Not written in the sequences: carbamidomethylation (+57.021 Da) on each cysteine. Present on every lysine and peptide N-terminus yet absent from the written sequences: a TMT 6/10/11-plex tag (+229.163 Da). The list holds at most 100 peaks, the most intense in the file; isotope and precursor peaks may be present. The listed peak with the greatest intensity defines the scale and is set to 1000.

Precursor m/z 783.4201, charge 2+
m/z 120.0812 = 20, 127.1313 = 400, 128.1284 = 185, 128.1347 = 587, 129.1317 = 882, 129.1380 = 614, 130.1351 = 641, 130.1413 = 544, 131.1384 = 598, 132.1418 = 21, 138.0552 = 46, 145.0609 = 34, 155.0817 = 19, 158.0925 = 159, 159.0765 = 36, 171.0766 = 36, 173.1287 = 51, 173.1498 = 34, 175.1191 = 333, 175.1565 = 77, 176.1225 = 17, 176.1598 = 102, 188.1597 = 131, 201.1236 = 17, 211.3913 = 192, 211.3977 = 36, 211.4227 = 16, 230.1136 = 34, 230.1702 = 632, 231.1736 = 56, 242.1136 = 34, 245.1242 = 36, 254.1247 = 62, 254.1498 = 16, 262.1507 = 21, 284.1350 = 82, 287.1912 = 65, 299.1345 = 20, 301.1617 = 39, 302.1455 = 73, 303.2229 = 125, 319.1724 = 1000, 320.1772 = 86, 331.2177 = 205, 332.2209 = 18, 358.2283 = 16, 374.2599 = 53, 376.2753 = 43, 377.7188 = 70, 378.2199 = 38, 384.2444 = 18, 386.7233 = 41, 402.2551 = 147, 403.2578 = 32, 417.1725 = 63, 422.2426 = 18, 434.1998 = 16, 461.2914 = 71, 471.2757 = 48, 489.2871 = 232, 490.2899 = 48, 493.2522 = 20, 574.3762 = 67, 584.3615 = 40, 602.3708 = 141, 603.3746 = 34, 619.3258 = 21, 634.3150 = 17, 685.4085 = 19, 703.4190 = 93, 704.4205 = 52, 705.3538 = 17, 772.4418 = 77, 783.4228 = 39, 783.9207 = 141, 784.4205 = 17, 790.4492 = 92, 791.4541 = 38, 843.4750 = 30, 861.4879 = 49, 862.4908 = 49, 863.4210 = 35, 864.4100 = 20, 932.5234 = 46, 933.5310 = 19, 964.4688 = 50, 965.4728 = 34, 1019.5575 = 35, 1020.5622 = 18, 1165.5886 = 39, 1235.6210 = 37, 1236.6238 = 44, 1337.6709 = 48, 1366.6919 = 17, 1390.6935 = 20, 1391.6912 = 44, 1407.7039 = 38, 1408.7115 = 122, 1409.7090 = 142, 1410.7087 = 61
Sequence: TASLTSAASIDGSR (99%)
Chemical formula: C61[13C]4H113N18[15N]O25; Calculated monoisotopic mass: 1564.8260 Da; Explained intensity: 83%; Bonds covered: 13 of 13; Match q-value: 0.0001; Protein: Protein NDRG2 (Ndrg2, Q9QYG0); Residues: 330-343; Protein's organism: Mus musculus; Stretches of unproven order: none
Peak identities: 175.1191: y1, 262.1507: y2, 319.1724: y3, 434.1998: y4, 634.3150: y6, 705.3538: y7, 863.4210: y9, 964.4688: y10, 1235.6210: y13, 331.2177: b1, 402.2551: b2, 489.2871: b3, 602.3708: b4, 703.4190: b5, 790.4492: b6, 861.4879: b7, 932.5234: b8, 1019.5575: b9, 158.0925: y1-17, 245.1242: y2-17, 301.1617: y3-18, 302.1455: y3-17, 417.1725: y4-17, 384.2444: b2-18, 471.2757: b3-18, 584.3615: b4-18, 685.4085: b5-18, 772.4418: b6-18, 843.4750: b7-18, 303.2229: a1, 374.2599: a2, 461.2914: a3, 574.3762: a4, 783.4228: precursor^2+, 145.0609: internal GS, 159.0765: internal AS, 173.1287: internal SL-28, 201.1236: internal SL, 230.1136: internal SAA, 230.1702: tag ion, 127.1313: reporter, 128.1284: reporter, 128.1347: reporter, 129.1317: reporter, 129.1380: reporter, 130.1351: reporter, 130.1413: reporter, 131.1384: reporter, 132.1418: reporter M+1, 176.1225: y1 M+1, 231.1736: tag ion M+1, 320.1772: y3 M+1, 332.2209: b1 M+1, 403.2578: b2 M+1, 490.2899: b3 M+1, 603.3746: b4 M+1, 704.4205: b5 M+1, 791.4541: b6 M+1, 862.4908: b7 M+1, 933.5310: b8 M+1, 965.4728: y10 M+1, 1020.5622: b9 M+1, 1236.6238: y13 M+1

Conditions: The biological material was derived from Mus musculus. Experimental condition: material: liver. The peptides come from proteins digested with trypsin. For these measurements the instrument was Q Exactive HF.